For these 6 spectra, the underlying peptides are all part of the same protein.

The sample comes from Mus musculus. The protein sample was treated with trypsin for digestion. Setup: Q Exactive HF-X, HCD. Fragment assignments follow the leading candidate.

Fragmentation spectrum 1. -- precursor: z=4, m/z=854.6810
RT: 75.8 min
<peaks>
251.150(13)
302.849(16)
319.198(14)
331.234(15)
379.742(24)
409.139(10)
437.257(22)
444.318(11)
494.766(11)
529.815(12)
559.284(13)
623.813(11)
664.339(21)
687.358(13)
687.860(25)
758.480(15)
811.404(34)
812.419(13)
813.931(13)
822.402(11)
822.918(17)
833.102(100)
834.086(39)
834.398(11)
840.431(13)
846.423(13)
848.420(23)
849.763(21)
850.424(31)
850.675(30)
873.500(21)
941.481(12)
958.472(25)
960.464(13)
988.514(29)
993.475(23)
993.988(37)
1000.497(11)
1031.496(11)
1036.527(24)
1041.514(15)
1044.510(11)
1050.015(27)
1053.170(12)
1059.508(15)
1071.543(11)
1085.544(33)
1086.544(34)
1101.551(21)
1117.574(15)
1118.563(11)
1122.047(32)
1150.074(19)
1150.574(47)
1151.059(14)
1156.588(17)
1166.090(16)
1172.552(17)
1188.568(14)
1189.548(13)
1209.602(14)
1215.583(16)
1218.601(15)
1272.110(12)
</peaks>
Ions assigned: y(3) +AIK (331.23); y(4) +I (444.32); y(7) +GEK (758.48); y(7)(2+) (379.74); y(8) +D (873.50); y(8)(2+) (437.26); y(9) +D (988.51); y(9)(2+) (494.77); y(10) +E (1117.57); y(10)(2+) (559.28); y(11)(2+) +E (623.81); y(19)(2+) (1036.53); b(6) (664.34); b(7) +F (811.40); b(8) +F (958.47); b(9) +Q (1086.54); b(10) +E (1215.58); b(17)(2+) (993.48); b(18)(2+) +L (1050.02); b(19)(2+) +A (1085.54); b(20)(2+) +E (1150.07); b(22)(2+) +ED (1272.11); b(22)(3+) (848.42); y(21)-H2O(2+) (1156.59); b(18)-NH3(2+) (1041.51); p-NH3(4+) (850.42); p-NH3(4+) 13C (850.68); b(20)(2+) 13C (1150.57)
Candidates, best first:
  DLLNHAFFQEETGVRVELAEEDDGEKIAIK | almost certain

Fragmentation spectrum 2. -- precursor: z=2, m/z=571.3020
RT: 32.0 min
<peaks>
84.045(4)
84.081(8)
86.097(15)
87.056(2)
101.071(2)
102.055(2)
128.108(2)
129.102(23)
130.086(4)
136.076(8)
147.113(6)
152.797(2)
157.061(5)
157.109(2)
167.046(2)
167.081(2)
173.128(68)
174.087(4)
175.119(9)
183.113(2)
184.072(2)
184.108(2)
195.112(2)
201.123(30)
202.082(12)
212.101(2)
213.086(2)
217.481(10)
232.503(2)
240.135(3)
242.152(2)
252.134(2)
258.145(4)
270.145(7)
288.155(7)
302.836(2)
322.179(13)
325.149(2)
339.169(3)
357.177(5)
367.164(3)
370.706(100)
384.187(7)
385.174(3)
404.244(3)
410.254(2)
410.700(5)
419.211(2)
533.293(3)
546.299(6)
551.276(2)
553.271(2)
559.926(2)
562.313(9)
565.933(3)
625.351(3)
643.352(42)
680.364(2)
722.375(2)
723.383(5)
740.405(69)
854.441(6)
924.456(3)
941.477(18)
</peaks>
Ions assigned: y(1) +R (175.12); y(5) (546.30); y(6) +P (643.35); y(6)(2+) (322.18); y(7) +P (740.41); y(7)(2+) (370.71); y(8) +N (854.44); y(9) +S (941.48); b(2) +SI (201.12); b(3) +S (288.16); y(1)-H2O (157.11); y(7)-NH3 (723.38); y(8)-NH3(2+) (419.21); y(9)-NH3 (924.46); b(2)-H2O (183.11); b(3)-H2O (270.15); b(4)-H2O (384.19); b(4)-NH3 (385.17); a(2) (173.13); int SN-CO (174.09); int SN-H2O (184.07); int NP-CO (184.11); int PP (195.11); int SN (202.08); int NP (212.10); int PPG (252.13); L/I immonium (86.10); N immonium (87.06)
Candidates, best first:
  SISNPPGSNLR | almost certain

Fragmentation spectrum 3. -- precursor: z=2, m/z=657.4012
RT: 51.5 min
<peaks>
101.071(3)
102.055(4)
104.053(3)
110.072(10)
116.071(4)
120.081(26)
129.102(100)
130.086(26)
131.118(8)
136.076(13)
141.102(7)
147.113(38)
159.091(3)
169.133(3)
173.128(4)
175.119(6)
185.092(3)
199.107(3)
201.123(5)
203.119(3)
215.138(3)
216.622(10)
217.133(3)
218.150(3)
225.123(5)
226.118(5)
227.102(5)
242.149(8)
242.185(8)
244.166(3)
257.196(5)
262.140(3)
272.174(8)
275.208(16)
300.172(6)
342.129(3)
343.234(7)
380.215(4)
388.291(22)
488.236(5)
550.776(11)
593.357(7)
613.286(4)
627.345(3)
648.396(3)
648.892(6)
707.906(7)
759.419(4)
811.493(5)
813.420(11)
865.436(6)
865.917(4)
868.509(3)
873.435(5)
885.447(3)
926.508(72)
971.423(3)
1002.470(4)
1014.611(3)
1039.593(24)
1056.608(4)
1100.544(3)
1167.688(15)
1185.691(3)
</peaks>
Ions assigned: y(1) +K (147.11); y(2) +K (275.21); y(3) +I (388.29); b(2) +LW (300.17); b(7) (926.51); b(8) +I (1039.59); b(9) +K (1167.69); y(1)-H2O (129.10); y(1)-NH3 (130.09); y(2)-H2O (257.20); a(2) (272.17); p-H2O(2+) (648.40); p-NH3(2+) (648.89); int IK (242.19); E immonium (102.06); W immonium (159.09)
Candidates, best first:
  LWLRIEDIKK | almost certain

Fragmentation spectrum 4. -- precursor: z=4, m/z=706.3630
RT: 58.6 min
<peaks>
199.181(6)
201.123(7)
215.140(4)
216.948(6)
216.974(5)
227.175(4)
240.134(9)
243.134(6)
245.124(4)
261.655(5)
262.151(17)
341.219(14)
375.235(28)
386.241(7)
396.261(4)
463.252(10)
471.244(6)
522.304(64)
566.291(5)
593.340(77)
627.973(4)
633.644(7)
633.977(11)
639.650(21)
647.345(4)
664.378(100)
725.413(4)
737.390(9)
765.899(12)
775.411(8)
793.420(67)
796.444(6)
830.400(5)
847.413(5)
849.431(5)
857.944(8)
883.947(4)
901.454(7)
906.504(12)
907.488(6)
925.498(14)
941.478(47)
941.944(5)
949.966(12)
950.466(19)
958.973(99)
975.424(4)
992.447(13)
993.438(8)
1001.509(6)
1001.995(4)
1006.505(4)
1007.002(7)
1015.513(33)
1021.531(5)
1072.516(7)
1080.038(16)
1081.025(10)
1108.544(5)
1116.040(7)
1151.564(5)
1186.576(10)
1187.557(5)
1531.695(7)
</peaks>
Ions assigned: y(2) +SR (262.15); y(3) +L (375.24); y(4) +F (522.30); y(4)(2+) (261.66); y(5) +A (593.34); y(6) +A (664.38); y(7) +E (793.42); y(8) +L (906.50); y(9) +D (1021.53); b(3) +KEK (386.24); b(6) +PEL (725.41); b(8) +AE (925.50); b(8)(2+) (463.25); b(13)(2+) (737.39); b(14)(2+) +G (765.90); b(16)(2+) +PS (857.94); b(17)(2+) +S (901.45); b(18)(2+) +D (958.97); b(18)(3+) (639.65); b(19)(2+) +L (1015.51); b(20)(2+) +E (1080.04); y(2)-NH3 (245.12); y(6)-NH3 (647.35); y(7)-H2O (775.41); b(2)-H2O (240.13); b(8)-H2O (907.49); b(16)-NH3(2+) (849.43); b(18)-H2O(2+) (949.97); b(18)-NH3(2+) (950.47); b(19)-H2O(2+) (1006.51); b(19)-NH3(2+) (1007.00); p(3+) (941.48); int LS (201.12); int EL-CO (215.14); int EL (243.13)
Candidates, best first:
  KEKPELAEPSHLNGPSSDLEAAFLSR | almost certain

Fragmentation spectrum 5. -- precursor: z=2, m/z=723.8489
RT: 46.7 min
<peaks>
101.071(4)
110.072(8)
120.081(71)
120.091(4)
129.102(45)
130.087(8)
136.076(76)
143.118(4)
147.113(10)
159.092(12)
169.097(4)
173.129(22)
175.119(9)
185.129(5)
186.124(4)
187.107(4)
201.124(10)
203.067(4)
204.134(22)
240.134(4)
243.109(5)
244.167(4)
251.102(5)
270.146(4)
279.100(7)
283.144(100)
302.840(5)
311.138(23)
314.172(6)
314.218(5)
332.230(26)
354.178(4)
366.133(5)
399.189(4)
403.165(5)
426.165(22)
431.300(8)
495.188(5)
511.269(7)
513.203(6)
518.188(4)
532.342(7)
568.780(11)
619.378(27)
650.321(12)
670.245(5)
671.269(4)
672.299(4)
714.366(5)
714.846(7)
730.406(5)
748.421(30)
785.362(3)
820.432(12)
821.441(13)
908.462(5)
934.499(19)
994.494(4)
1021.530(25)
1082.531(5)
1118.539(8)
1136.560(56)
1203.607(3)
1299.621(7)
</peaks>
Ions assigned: y(1) +K (147.11); y(2) +G (204.13); y(3) +K (332.23); y(4) +V (431.30); y(5) +T (532.34); y(6) +S (619.38); y(7) +E (748.42); y(8) +W (934.50); y(9) +S (1021.53); y(9)(2+) (511.27); y(10) +D (1136.56); y(10)(2+) (568.78); y(11) +Y (1299.62); y(11)(2+) (650.32); b(2) +FY (311.14); b(3) +D (426.17); b(4) +S (513.20); y(1)-H2O (129.10); y(1)-NH3 (130.09); y(2)-H2O (186.12); y(2)-NH3 (187.11); y(3)-H2O (314.22); y(7)-H2O (730.41); y(10)-H2O (1118.54); b(4)-H2O (495.19); a(2) (283.14); p-H2O(2+) (714.85); int TV-CO (173.13); int TV (201.12); int DS (203.07); int YD-CO (251.10); int YD (279.10); int YDS (366.13); int DSWE (518.19); F immonium (120.08); Y immonium (136.08); W immonium (159.09)
Candidates, best first:
  FYDSWESTVKGK | almost certain

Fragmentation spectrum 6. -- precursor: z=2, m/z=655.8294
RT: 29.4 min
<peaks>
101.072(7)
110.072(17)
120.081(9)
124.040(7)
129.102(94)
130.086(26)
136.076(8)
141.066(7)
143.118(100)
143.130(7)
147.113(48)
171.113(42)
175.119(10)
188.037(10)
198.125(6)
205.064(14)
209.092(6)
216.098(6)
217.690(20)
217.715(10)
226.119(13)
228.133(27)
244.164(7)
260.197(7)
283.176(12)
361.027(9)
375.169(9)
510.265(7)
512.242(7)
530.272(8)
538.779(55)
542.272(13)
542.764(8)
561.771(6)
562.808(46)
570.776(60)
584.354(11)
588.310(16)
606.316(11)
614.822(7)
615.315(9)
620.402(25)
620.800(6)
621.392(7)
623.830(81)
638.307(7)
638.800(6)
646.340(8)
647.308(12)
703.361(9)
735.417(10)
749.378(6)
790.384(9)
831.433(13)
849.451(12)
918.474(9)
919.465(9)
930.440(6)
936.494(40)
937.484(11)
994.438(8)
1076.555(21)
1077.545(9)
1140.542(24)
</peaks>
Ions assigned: y(1) +K (147.11); y(2) +L (260.20); y(6) (735.42); y(7) +N (849.45); y(8) +S (936.49); y(9)(2+) +M(+15.99) (542.27); y(10) +G (1140.54); y(10)(2+) (570.78); b(2) +AV (171.11); b(3) +G (228.13); b(4) +M(+15.99) (375.17); y(1)-H2O (129.10); y(1)-NH3 (130.09); y(7)-H2O (831.43); y(8)-H2O (918.47); y(8)-NH3 (919.47); y(9)-CH4SO(2+) (510.27); y(10)-CH4SO (1076.56); y(10)-CH4SO(2+) (538.78); y(10)-H2O(2+) (561.77); b(6)-CH4SO (512.24); a(2) (143.12); p-CH4SO(2+) (623.83); p-NH3(2+) (647.31); int GM(+15.99) (205.06); F immonium (120.08)
Candidates, best first:
  AVGM(+15.99)SNDGRFLK | almost certain

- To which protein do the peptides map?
  Serine/threonine-protein kinase WNK1 (Wnk1, P83741).